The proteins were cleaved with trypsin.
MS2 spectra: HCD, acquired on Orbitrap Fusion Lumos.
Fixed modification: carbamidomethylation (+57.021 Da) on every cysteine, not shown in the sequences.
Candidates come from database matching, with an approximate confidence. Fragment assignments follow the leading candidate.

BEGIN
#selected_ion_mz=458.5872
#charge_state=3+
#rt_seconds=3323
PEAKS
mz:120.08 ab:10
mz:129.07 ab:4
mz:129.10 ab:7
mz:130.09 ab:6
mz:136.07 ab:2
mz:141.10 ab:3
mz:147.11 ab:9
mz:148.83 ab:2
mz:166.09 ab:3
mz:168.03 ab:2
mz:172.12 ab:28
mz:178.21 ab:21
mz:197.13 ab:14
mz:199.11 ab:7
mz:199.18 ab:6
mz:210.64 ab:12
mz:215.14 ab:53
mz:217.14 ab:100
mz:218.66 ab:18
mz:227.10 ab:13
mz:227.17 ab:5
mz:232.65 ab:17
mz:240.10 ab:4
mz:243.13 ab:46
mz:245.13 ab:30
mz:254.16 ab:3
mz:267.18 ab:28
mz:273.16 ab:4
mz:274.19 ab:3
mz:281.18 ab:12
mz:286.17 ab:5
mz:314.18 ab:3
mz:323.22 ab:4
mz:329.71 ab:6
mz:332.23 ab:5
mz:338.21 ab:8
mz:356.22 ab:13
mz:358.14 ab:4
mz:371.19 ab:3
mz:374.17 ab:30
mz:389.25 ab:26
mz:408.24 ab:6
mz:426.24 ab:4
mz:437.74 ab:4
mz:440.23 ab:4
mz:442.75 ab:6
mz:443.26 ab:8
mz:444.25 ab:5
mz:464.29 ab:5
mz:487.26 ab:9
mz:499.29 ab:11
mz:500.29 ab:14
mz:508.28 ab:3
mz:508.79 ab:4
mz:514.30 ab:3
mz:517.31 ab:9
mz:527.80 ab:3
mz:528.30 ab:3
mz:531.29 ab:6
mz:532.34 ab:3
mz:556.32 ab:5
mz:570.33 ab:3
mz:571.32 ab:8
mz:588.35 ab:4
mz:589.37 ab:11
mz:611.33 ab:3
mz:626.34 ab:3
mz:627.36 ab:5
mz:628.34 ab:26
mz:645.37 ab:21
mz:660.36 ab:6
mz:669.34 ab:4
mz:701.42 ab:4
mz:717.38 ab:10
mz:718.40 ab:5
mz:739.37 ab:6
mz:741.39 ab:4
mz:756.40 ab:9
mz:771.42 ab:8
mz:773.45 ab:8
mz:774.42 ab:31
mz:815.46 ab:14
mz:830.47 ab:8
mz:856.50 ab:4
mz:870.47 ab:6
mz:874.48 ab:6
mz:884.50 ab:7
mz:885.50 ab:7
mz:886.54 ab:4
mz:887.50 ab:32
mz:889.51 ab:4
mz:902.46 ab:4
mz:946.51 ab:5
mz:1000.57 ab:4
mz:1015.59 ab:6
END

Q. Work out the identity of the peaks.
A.
- y1 +K, 147.11
- y2 +K[GG], 389.25
- y3 +Q, 517.31
- y4 +Q, 645.37
- y5 +E, 774.42
- y6 +L, 887.50
- y6++, 444.25
- y7 +I, 1000.57
- b2 +ML, 245.13
- b3 +E, 374.17
- b4 +I, 487.26
- y1-H2O, 129.10
- y1-NH3, 130.09
- y3-NH3, 500.29
- y4-H2O, 627.36
- y4-NH3, 628.34
- y5-H2O, 756.40
- y6-NH3, 870.47
- a2, 217.14
- internal-LEI-H2O, 338.21
- internal-LEI, 356.22
- internal-LEQ, 371.19

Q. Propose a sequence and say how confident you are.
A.
* MLEILEQQK[GG]K - very strong

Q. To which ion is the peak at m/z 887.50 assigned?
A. m/z 887.50 is labelled y6, which refers to the last 6 residues (LEQQKK), charge 1+.